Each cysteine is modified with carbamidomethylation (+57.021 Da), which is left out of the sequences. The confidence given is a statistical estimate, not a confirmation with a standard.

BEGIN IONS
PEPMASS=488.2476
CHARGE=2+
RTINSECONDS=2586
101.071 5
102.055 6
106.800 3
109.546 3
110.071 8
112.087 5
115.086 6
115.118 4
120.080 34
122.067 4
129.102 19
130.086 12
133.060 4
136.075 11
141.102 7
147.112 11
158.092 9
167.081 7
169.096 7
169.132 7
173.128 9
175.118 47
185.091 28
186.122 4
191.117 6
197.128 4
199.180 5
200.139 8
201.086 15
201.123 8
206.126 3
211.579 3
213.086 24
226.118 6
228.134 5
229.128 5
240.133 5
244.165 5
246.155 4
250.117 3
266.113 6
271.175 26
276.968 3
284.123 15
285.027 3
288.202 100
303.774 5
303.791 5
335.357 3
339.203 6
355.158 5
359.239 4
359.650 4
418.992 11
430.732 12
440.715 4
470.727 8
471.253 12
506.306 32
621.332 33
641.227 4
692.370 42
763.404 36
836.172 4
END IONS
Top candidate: DPAADFLAR
Match probability: 99%
Monoisotopic mass: 974.4821 Da
Matched intensity: 48%
Bond coverage: 8 of 8
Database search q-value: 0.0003
Protein: Clathrin light chain (LOC116291956, A0A6P8HQW3)
Order taken from the database: none
Peak identities: 112.087 [imm(R-NH3)], 120.080 [imm(F)], 141.102 [internal PA-CO], 158.092 [y1-NH3], 169.096 [internal PA], 175.118 [y1], 185.091 [a2], 213.086 [b2], 229.128 [y2-NH3], 240.133 [internal PAA], 246.155 [y2], 266.113 [b3-H2O], 284.123 [b3], 355.158 [b4], 359.239 [y3], 430.732 [y8++], 506.306 [y4], 621.332 [y5], 692.370 [y6], 763.404 [y7]

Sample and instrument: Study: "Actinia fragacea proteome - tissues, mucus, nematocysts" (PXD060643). The sample originates from Actinia fragacea. Conditions of this sample: extract: SDT buffer protein extract, trypsin digest. Proteolysis was carried out with trypsin. Instrument: Q Exactive HF (fragmentation by HCD).